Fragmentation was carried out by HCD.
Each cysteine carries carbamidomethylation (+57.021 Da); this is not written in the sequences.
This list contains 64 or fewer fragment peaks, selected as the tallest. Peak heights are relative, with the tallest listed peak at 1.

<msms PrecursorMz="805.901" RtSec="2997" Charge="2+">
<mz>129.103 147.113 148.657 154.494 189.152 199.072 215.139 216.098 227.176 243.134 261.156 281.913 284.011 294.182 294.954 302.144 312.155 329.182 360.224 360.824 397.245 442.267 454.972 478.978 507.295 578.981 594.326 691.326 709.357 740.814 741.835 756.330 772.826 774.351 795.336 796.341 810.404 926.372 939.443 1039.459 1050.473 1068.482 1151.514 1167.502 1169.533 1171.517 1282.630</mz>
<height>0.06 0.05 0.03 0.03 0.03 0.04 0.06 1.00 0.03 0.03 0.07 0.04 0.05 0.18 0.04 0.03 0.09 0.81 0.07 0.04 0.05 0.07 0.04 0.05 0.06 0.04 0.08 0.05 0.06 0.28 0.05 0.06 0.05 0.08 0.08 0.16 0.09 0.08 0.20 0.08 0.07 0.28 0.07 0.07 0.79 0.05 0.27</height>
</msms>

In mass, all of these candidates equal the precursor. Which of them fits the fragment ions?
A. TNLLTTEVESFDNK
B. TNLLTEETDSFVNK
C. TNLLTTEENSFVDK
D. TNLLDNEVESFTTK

(B)

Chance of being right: 0.99
Interpreted peaks:
216.098	b2
329.182	b3
1169.533	y10
1068.482	y9
1282.630	y11
939.443	y8
810.404	y7
312.155	b3-NH3
594.326	y5
261.156	y2
1050.473	y9-H2O
360.224	y3
442.267	b4
1151.514	y10-H2O
129.103	y1-H2O
507.295	y4
215.139	int(LT)
709.357	y6
147.113	y1
199.072	b2-NH3
227.176	int(LL)